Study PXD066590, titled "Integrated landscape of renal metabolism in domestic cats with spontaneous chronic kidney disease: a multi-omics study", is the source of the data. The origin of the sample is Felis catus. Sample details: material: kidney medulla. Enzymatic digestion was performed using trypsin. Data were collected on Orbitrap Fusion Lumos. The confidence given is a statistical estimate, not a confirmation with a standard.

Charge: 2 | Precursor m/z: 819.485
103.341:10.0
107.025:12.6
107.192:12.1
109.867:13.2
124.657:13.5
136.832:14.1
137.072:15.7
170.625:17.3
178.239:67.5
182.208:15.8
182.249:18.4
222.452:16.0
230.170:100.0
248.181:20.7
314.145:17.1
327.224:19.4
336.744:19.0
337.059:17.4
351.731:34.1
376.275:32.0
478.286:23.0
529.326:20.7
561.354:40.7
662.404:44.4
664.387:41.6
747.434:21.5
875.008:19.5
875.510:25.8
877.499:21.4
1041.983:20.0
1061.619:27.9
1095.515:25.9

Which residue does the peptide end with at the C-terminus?
The residue is lysine (K).

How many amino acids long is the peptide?
A total of 12 residues.

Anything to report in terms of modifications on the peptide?
Yes, this peptide has a TMT 6/10/11-plex tag on the N-terminus and a TMT 6/10/11-plex tag on K12.

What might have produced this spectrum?
[TMT6plex]-FTVSVNVAAGSK[TMT6plex] 99%

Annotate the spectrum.
230.170 = cleaved tag | 376.275 = y1+ | 478.286 = b2+ | 662.404 = y5+ | 664.387 = b4+ | 875.510 = y7+ | 877.499 = b6+ | 1061.619 = y9+